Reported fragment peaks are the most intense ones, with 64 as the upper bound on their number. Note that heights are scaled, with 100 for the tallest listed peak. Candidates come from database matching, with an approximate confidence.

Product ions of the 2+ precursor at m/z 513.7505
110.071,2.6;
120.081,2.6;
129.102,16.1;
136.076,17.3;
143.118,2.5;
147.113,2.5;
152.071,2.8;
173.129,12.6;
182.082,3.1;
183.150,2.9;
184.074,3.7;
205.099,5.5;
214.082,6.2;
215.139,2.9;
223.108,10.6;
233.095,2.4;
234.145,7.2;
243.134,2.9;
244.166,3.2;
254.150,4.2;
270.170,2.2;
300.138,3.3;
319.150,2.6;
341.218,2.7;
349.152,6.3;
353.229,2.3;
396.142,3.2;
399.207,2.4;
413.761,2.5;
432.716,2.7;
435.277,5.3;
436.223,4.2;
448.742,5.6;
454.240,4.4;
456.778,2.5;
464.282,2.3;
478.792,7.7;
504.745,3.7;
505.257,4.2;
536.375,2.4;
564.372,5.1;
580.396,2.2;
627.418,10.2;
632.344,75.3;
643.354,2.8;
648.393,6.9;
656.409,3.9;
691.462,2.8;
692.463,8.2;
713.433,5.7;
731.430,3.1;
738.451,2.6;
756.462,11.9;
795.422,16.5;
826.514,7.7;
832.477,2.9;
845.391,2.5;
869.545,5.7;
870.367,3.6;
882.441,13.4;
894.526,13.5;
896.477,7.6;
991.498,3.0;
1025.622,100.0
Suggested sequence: GSSYPVCVSK
ID confidence: 0.99
Monoisotopic mass: 1025.4852 Da; Share of listed intensity explained: 31%; Bonds covered: 5 of 9; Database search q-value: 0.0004; Protein's organism: Homo sapiens; Precursor neutral mass: 1025.486 Da; Order not shown by the fragments: G1-S2, S3-Y4, P5-V6, C7-V8
Fragment assignments:
110.071,2.6 = none;
120.081,2.6 = none;
129.102,16.1 = y1-H2O;
136.076,17.3 = Y immonium;
143.118,2.5 = none;
147.113,2.5 = y1;
152.071,2.8 = none;
173.129,12.6 = none;
182.082,3.1 = none;
183.150,2.9 = none;
184.074,3.7 = none;
205.099,5.5 = none;
214.082,6.2 = b3-H2O;
215.139,2.9 = none;
223.108,10.6 = none;
233.095,2.4 = none;
234.145,7.2 = y2;
243.134,2.9 = none;
244.166,3.2 = none;
254.150,4.2 = none;
270.170,2.2 = none;
300.138,3.3 = internal PVC;
319.150,2.6 = none;
341.218,2.7 = none;
349.152,6.3 = none;
353.229,2.3 = none;
396.142,3.2 = none;
399.207,2.4 = internal PVCV;
413.761,2.5 = none;
432.716,2.7 = y8-H2O++;
435.277,5.3 = none;
436.223,4.2 = y4;
448.742,5.6 = none;
454.240,4.4 = none;
456.778,2.5 = none;
464.282,2.3 = none;
478.792,7.7 = none;
504.745,3.7 = precursor-H2O++;
505.257,4.2 = none;
536.375,2.4 = none;
564.372,5.1 = none;
580.396,2.2 = none;
627.418,10.2 = none;
632.344,75.3 = y6;
643.354,2.8 = none;
648.393,6.9 = none;
656.409,3.9 = none;
691.462,2.8 = none;
692.463,8.2 = none;
713.433,5.7 = none;
731.430,3.1 = none;
738.451,2.6 = none;
756.462,11.9 = none;
795.422,16.5 = none;
826.514,7.7 = none;
832.477,2.9 = none;
845.391,2.5 = none;
869.545,5.7 = none;
870.367,3.6 = none;
882.441,13.4 = y8;
894.526,13.5 = none;
896.477,7.6 = none;
991.498,3.0 = none;
1025.622,100.0 = none

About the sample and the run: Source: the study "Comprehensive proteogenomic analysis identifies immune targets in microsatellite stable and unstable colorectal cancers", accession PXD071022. Material from Homo sapiens was analysed. HLA class I immunopeptidomics of primary colorectal tumours was combined with matched RNA-seq. The aim was to find tumour-associated and aberrantly expressed tumour-specific antigens, and to test whether microsatellite-stable tumours are antigen poor compared with microsatellite-unstable ones. Each tumour gave one immunoprecipitation, injected twice. The sample: material: primary tumor tissue (colon); clinical group: colorectal adenocarcinoma; extract: HLA class I peptides (W6/32 immunoprecipitation). The analysis was done without digesting the sample with a protease. Data were collected on Orbitrap Ascend.